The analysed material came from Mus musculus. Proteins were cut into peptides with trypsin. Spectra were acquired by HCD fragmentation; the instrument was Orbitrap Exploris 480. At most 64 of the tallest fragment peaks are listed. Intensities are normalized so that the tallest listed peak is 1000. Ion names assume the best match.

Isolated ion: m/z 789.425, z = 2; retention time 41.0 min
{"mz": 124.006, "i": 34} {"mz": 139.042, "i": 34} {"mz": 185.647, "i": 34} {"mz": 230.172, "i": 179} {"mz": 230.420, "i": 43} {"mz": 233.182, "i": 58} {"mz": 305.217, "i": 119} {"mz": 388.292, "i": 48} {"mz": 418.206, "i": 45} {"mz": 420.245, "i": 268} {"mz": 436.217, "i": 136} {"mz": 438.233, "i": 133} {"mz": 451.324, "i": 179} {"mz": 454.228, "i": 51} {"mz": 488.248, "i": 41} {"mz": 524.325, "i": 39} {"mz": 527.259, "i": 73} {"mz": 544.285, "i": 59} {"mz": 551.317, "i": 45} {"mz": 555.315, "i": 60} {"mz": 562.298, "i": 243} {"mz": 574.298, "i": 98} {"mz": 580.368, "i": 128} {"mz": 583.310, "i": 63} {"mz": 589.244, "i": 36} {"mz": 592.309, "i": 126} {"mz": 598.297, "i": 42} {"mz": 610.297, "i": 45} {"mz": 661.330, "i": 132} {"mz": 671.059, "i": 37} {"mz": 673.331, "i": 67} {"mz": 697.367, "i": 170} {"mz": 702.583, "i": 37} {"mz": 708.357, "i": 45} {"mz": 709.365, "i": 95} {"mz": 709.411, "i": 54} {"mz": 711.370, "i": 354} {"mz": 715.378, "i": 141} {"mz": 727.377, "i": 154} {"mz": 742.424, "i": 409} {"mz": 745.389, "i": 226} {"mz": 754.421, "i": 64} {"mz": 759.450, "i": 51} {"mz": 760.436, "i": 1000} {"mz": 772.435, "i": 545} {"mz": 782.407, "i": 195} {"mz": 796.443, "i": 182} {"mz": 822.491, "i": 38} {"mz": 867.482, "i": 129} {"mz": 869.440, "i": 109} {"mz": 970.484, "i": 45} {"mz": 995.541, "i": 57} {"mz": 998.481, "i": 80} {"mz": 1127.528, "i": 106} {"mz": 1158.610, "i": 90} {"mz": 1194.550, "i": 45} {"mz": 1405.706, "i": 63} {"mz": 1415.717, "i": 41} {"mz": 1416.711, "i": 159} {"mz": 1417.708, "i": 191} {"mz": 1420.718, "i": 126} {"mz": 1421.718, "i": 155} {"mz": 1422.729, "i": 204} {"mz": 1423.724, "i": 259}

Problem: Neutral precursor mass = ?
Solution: The neutral mass is 1576.835 Da, from (m/z − 1.00728) × 2.

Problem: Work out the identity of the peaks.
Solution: y1 +K[TMTpro] 451.324 | y2 +E 580.368 | y3 +E 709.411 | y4 +S 796.443 | y5 +A 867.482 | y6 +Q 995.541 | y7 +Y 1158.610 | b1 +[TMTpro]-D 420.245 | b2 +Y 583.310 | b3 +Q 711.370 | b4 +A 782.407 | b5 +S 869.440 | b6 +E 998.481 | b7 +E 1127.528 | a2 555.315 | a6 970.484 | whole tag 305.217

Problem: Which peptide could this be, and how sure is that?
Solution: [TMTpro]-DYQASEEK[TMTpro]
Confidence: secure, 99%

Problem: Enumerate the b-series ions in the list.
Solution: b1, b2, b3, b4, b5, b6 and b7.

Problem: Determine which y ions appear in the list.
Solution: y1, y2, y3, y4, y5, y6 and y7.